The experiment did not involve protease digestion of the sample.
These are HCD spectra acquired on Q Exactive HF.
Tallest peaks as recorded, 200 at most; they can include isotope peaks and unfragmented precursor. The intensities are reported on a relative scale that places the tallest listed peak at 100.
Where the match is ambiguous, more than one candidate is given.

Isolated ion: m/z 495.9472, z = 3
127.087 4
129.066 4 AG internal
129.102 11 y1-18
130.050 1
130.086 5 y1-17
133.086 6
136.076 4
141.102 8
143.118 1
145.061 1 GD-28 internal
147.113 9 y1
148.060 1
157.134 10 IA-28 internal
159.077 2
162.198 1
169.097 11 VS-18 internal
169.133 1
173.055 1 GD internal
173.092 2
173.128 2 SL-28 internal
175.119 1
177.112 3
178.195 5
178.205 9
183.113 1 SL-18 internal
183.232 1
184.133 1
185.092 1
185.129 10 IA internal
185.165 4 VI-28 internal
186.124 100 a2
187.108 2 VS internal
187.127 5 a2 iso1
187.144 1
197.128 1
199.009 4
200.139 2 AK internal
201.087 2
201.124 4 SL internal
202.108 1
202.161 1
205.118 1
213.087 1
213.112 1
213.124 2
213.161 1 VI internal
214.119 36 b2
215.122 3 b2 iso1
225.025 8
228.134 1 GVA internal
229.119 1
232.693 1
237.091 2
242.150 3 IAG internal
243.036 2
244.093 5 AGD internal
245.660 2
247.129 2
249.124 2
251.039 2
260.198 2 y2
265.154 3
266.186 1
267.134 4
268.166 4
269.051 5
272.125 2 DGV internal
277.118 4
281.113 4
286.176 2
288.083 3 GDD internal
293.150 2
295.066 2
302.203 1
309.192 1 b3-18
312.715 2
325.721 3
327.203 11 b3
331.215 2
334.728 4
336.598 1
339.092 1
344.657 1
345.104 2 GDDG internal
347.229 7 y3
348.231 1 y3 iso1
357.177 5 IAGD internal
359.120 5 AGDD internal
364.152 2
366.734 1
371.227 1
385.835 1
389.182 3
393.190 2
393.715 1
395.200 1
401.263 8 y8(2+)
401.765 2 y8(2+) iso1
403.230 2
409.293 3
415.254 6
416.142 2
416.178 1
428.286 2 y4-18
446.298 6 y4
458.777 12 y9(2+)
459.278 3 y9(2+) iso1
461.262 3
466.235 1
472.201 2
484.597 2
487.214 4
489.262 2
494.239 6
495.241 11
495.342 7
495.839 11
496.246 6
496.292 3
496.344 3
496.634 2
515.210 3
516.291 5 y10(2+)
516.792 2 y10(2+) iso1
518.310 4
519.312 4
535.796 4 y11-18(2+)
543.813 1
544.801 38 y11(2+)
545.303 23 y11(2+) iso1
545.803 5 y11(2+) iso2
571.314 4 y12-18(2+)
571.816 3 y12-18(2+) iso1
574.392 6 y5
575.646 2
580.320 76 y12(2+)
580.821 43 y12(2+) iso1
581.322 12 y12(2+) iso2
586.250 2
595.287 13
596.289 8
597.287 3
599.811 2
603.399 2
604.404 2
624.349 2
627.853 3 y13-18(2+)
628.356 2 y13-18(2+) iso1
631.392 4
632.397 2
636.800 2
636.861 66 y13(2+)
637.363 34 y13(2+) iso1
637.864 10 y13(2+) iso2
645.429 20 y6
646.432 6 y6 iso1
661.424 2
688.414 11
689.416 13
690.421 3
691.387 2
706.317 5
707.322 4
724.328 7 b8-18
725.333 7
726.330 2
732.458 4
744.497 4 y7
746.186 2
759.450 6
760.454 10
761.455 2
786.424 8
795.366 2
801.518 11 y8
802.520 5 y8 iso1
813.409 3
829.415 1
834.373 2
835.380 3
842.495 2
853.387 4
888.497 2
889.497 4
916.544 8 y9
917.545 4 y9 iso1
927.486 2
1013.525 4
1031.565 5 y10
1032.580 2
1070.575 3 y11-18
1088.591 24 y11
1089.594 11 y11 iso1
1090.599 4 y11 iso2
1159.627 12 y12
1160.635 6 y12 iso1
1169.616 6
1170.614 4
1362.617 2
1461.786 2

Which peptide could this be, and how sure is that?
NVIAGDDGVAKVSLK
Assignment confidence: high

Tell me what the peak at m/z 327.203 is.
Ion: b3. m/z: 327.203. Corresponds to the first 3 residues (NVI), charge 1+.

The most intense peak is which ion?
Ion: a2. m/z: 186.124. Corresponds to the first 2 residues (NV), charge 1+, minus CO.

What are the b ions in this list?
b2 and b3.